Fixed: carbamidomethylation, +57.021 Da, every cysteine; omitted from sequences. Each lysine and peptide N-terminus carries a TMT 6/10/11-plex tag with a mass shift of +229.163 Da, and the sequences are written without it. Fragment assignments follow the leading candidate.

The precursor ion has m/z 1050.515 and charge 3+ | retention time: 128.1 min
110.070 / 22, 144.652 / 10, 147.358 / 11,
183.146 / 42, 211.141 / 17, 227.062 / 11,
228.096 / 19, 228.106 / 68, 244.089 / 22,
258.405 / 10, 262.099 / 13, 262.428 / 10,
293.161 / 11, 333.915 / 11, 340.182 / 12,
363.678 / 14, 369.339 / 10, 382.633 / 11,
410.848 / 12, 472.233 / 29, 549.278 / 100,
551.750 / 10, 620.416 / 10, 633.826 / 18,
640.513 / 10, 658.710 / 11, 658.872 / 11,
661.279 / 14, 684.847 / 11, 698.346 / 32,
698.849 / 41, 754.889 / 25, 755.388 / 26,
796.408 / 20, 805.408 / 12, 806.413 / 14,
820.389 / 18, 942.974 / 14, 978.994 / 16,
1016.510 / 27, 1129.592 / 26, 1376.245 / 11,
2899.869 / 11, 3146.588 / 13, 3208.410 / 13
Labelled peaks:
y2 +EN	262.10
y4 +PI	472.23
b3 +GFD	549.28
b6 +PSS	820.39
b8 +PV	1016.51
b9 +L	1129.59
b10++ +H	633.83
b11++ +E	698.35
b12++ +L	754.89
b13++ +T	805.41
b15++ +FQ	942.97
y2-H2O	244.09
internal LP-CO	183.15
internal LP	211.14
internal PIE	340.18
immonium H	110.07
b11++ isotope	698.85
b12++ isotope	755.39
Top candidate: GFDPSSPVLHELTFQAMSYDLLPIEN
ID confidence: 90%
Mods: only the fixed ones | Formula: C141[13C]4H218N31[15N]O44S | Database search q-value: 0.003 | Precursor neutral mass: 3148.523 Da | Peptide ends: one end was not made by the enzyme | Residues the ladder does not order: G1-D3, P4-S6, P7-V8, F14-Q15, A16-L22, P23-I24, E25-N26

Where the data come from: Biological source: Mus musculus. The sample: run type: fraction series; material: striatum; mixed conditions: vehicle + L-dopa and sitagliptin + L-dopa; fraction: fraction 07. Proteins were subjected to digestion with trypsin. The mass spectrometer used was Orbitrap Exploris 240, with HCD as the fragmentation method.